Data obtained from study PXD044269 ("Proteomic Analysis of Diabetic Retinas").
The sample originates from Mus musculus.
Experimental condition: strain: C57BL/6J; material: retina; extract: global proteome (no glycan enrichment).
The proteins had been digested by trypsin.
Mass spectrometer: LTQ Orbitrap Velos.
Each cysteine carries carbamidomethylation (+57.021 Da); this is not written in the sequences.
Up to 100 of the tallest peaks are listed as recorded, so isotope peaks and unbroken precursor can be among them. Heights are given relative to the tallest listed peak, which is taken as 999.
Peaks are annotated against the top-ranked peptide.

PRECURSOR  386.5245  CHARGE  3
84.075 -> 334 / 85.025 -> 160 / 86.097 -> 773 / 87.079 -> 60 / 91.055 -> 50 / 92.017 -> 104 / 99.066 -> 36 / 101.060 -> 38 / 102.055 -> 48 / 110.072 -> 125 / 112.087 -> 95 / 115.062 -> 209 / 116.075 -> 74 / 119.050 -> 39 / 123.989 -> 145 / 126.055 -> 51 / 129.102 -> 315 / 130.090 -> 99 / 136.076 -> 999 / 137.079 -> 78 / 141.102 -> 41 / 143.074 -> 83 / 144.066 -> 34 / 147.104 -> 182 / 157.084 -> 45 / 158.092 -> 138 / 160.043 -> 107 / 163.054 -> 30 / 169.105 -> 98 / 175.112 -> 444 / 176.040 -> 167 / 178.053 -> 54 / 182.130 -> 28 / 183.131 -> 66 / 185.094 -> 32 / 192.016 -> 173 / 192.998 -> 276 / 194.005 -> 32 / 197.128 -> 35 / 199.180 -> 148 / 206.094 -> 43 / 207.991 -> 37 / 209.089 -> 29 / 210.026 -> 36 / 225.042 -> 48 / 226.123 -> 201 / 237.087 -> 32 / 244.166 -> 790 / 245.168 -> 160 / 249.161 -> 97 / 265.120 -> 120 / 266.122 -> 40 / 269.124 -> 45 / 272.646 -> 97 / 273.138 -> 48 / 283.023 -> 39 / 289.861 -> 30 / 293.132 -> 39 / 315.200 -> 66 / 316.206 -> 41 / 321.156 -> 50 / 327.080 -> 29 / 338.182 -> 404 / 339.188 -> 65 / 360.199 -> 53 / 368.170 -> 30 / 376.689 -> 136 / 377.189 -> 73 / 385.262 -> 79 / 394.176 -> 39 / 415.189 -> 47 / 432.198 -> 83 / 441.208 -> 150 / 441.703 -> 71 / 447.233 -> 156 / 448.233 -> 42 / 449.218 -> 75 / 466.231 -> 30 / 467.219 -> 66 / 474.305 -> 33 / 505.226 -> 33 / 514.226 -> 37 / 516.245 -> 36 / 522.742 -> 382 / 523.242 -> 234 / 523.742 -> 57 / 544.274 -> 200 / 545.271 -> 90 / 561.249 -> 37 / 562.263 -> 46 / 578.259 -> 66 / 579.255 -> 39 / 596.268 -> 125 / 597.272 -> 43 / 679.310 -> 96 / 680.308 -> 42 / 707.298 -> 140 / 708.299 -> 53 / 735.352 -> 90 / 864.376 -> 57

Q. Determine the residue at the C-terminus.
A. Residue: arginine (R).

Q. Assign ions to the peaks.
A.
| m/z | ion |
|---|---|
| 338.182 | y2 +YR |
| 467.219 | y3 +E |
| 596.268 | y4 +E |
| 376.689 | y5^2+ +R |
| 441.208 | y6^2+ +E |
| 522.742 | y7^2+ +Y |
| 158.092 | y1-17 |
| 321.156 | y2-17 |
| 449.218 | y3-18 |
| 578.259 | y4-18 |
| 368.170 | y5-17^2+ |
| 864.376 | y6-17 |
| 432.198 | y6-18^2+ |
| 514.226 | y7-17^2+ |
| 545.271 | b4-17 |
| 272.646 | b4-18^2+ |
| 273.138 | b4-17^2+ |
| 249.161 | a2 |
| 86.097 | L/I immonium |
| 102.055 | E immonium |
| 112.087 | R-17 immonium |
| 136.076 | Y immonium |
| 137.079 | Y immonium 13C |
| 339.188 | y2 13C |
| 377.189 | y5^2+ 13C |
| 523.242 | y7^2+ 13C |
| 523.742 | y7^2+ 13C2 |
| 597.272 | y4 13C |

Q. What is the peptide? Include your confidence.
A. LYEREEYR
Conf.: near certain

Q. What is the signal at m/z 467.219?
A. m/z 467.219 = y3; the last 3 residues (EYR), charge 1+.

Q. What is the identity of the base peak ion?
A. m/z 136.076, ion Y immonium, the immonium ion of tyrosine.